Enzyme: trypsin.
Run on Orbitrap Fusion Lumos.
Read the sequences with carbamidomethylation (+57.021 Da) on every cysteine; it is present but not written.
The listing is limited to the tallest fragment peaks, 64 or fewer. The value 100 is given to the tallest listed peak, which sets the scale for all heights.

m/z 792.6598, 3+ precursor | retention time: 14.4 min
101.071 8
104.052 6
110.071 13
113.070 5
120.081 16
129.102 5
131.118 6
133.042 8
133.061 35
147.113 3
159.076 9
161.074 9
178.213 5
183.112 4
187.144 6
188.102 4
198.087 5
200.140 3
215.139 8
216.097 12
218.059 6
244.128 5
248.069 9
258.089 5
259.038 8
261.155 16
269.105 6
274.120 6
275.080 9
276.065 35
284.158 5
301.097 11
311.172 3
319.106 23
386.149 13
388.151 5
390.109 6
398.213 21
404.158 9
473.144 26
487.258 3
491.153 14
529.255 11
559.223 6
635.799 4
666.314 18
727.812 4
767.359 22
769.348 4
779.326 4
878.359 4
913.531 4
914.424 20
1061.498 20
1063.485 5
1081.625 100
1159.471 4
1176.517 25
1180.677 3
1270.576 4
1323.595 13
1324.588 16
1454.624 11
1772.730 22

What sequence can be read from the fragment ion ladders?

The 3+ precursor at m/z 792.6598 corresponds to a neutral mass of 2374.958 Da.

y series, reading in from the C-terminus, initial value water plus a proton (19.018):
y1 147.113: +128.095 = K
y2 261.155: +114.042 = N
y3 398.213: +137.058 = H
y4 529.255: +131.042 = M
y5 666.314: +137.059 = H
y6 767.359: +101.045 = T
y7 914.424: +147.065 = F
y8 1061.498: +147.074 = F
y9 1176.517: +115.019 = D
y10 1323.595: +147.078 = F
y11 1454.624: +131.029 = M
y(n) 1772.730: +318.106 = an open gap
MH+ exceeds the last y ion by 603.23, corresponding to an open gap

b ladder (N-terminus first), start = proton (1.007):
b2 276.065: +275.058 = a gap that may be C(+57.02) + D (this step gives no order)
b3 390.109: +114.044 = N
b4 491.153: +101.044 = T

Given the precursor mass, the b ion at 491.153 and the y ion at 1772.730 break bonds that are 113.09 apart: L/I

These steps get as far as [275.058]NTL[318.106]MFDFFTHMHNK, leaving the gaps open. Any L could be I.

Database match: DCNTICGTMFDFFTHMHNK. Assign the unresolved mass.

DC[+57.0215] accounts for the 275.058 gap (calc. 275.058).
C[+57.0215]GT accounts for the 318.106 gap (calc. 318.100).
Peptide mass: 2374.959 Da (calculated).

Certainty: confident
Peak identities: 276.065 b2 | 473.144 b4-18 | 1176.517 y9 | 319.106 internal-CGT | 767.359 y6 | 1772.730 y14 | 398.213 y3 | 1061.498 y8 | 914.424 y7 | 666.314 y5 | 1324.588 y10 M+1 | 120.081 immonium F | 261.155 y2 | 491.153 b4 | 1323.595 y10 | 110.071 immonium H | 216.097 internal-NT | 301.097 internal-CGT-18 | 1454.624 y11 | 529.255 y4 | 248.069 a2 | 275.080 internal-CN | 159.076 internal-GT | 133.042 immonium C(cam) | 215.139 internal-TI | 218.059 internal-CG | 390.109 b3 | 187.144 internal-TI-28 | 269.105 internal-HM | 274.120 internal-IC | 104.052 immonium M | 198.087 internal-NT-18 | 129.102 y1-18 | 244.128 y2-17 | 878.359 y14-17(2+) | 188.102 internal-NT-28 | 727.812 y11(2+) | 769.348 y12-18(2+) | 147.113 y1